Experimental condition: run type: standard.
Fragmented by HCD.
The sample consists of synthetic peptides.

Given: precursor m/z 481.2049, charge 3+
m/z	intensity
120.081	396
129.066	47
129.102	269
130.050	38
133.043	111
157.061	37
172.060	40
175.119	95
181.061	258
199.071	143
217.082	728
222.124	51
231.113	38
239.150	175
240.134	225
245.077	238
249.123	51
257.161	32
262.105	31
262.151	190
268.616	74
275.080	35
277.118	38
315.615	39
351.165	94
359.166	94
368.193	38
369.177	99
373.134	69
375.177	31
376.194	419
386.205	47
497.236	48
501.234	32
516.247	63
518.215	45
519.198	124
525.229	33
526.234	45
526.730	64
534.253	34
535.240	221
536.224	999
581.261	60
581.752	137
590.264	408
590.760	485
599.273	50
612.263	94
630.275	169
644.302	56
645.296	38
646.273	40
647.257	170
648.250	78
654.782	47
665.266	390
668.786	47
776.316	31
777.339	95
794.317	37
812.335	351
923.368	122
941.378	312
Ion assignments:
m/z 120.08: imm F
m/z 133.04: imm C(cam)
m/z 175.12: y1+
m/z 217.08: a2+
m/z 245.08: b2+
m/z 249.12: int(EF-CO)
m/z 257.16: int(QK)
m/z 262.15: y2+
m/z 268.62: y4++
m/z 275.08: int(C(cam)N)
m/z 277.12: int(EF)
m/z 359.17: y3-NH3+
m/z 368.19: int(EQK-H2O)
m/z 373.13: b3+
m/z 376.19: y3+
m/z 386.21: int(EQK)
m/z 501.23: b4+
m/z 518.22: y4-H2O+
m/z 519.20: y4-NH3+
m/z 526.23: y8-H2O++
m/z 526.73: y8-NH3++
m/z 534.25: int(KEFE)
m/z 535.24: y8++
m/z 536.22: y4+
m/z 590.26: y9-H2O++
m/z 590.76: y9-NH3++
m/z 599.27: y9++
m/z 612.26: b5-H2O+
m/z 630.28: b5+
m/z 647.26: y5-H2O+
m/z 654.78: y10-H2O++
m/z 665.27: y5+
m/z 777.34: b6+
m/z 812.34: y6+
m/z 923.37: y7-H2O+
m/z 941.38: y7+
Proposed peptide: DEQKEFEC(cam)NSR, 99%
Modified residues: carbamidomethylation on C8
Calculated monoisotopic mass: 1440.5940 Da
Error: -0.8 ppm
Explained intensity: 75%
Neutral mass: 1440.593 Da